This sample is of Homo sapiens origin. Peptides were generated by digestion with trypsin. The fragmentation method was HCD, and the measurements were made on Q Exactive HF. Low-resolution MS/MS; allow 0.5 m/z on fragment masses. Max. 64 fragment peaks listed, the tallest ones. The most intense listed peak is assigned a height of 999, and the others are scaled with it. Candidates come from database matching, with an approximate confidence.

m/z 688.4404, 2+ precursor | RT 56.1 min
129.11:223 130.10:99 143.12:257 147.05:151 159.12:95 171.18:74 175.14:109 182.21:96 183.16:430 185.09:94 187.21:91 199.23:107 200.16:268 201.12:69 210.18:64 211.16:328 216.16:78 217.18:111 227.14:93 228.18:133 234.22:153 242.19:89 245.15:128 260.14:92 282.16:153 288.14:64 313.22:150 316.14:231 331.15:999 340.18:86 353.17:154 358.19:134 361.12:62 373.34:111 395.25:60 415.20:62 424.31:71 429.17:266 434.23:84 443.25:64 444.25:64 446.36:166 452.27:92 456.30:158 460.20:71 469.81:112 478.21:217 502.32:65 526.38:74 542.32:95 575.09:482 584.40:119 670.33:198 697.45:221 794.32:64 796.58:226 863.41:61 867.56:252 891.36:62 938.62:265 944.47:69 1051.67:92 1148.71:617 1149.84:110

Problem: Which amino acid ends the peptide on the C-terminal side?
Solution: Residue: arginine (R).

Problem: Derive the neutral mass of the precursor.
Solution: Take the m/z, subtract 1.00728, multiply what remains by 2, and you get 1374.866 Da.

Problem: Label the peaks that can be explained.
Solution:
  175.14 y1
  200.16 a2
  210.18 b2-H2O
  211.16 b2-NH3
  228.18 b2
  434.23 y8++
  456.30 y4
  469.81 y9++
  526.38 y10++
  575.09 y11++
  584.40 y5
  697.45 y6
  796.58 y7
  867.56 y8
  938.62 y9
  1051.67 y10
  1148.71 y11
  1149.84 y11 isotope

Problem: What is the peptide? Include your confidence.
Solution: QVPLAAVIKPLAR
Certainty: very strong, 98%